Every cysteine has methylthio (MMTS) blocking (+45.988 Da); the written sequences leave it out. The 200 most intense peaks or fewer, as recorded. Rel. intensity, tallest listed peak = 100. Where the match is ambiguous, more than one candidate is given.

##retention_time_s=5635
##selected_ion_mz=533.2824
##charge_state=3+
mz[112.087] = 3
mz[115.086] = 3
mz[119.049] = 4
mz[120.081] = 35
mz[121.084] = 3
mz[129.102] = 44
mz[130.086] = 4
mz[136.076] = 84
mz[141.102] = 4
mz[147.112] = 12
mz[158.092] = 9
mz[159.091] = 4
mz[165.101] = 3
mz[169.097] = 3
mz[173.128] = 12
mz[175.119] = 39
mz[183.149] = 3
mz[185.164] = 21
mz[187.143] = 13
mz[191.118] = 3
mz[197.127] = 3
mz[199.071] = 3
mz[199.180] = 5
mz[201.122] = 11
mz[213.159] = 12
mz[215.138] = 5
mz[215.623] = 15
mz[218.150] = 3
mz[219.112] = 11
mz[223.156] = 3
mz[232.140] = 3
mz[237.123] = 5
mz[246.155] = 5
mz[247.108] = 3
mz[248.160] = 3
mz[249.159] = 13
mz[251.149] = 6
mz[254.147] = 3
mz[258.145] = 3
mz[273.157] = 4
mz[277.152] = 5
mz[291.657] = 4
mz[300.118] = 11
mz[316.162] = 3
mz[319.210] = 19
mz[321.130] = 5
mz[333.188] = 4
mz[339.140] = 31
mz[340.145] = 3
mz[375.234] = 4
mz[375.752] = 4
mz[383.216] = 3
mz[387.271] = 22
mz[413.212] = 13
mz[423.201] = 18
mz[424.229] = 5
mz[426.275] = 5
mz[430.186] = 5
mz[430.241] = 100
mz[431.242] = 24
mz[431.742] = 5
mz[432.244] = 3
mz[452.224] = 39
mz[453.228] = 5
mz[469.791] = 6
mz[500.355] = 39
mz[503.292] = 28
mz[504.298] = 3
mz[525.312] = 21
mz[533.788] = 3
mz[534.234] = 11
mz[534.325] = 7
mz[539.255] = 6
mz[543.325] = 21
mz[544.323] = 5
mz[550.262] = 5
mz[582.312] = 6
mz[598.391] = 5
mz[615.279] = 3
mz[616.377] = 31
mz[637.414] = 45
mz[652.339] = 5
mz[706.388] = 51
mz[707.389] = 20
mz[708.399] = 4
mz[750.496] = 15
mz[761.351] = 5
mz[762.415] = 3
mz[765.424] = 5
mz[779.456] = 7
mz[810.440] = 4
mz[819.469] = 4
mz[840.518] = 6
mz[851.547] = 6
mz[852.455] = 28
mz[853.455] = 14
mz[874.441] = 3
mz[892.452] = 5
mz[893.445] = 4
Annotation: 175.119 y1; 246.155 y2; 333.188 y3; 430.241 y4; 215.623 y4²⁺; 543.325 y5; 706.388 y6; 819.469 y7; 339.140 b3; 452.224 b4; 892.452 b8; 158.092 y1-NH3; 316.162 y3-NH3; 413.212 y4-NH3; 525.312 y5-H2O; 321.130 b3-H2O; 761.351 b7-H2O; 874.441 b8-H2O; 424.229 a4; 187.143 int. TI-CO; 197.127 int. TI-H2O; 215.138 int. TI; 223.156 int. HI-CO; 249.159 int. IY-CO; 251.149 int. HI; 277.152 int. IY; 112.087 imm(R-NH3); 136.076 imm(Y); 340.145 b3 isotope; 431.242 y4 isotope; 432.244 y4 2nd isotope; 453.228 b4 isotope; 544.323 y5 isotope; 707.389 y6 isotope; 708.399 y6 2nd isotope
Match: SNHIPETIYLPSAR
Match confidence: firm
Chemical formula: C71H112N20O22 | Share of listed intensity explained: 48% | Backbone bonds with an ion: 9 of 13 | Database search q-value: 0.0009 | Protein: Protein ECM21 (ECM21, P38167) | Protein positions: 455-468 | Species: Saccharomyces cerevisiae | Stretches of unproven order: S1-H3, P5-T7

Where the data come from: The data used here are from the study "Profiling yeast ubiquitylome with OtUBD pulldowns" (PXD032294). The sample under study is from Saccharomyces cerevisiae. Recorded for this sample: material: whole cell lysate, affinity pulldown eluate; medium: YPD; time: mid-exponential phase. Digestion was done with trypsin. Instrument of acquisition: Q Exactive.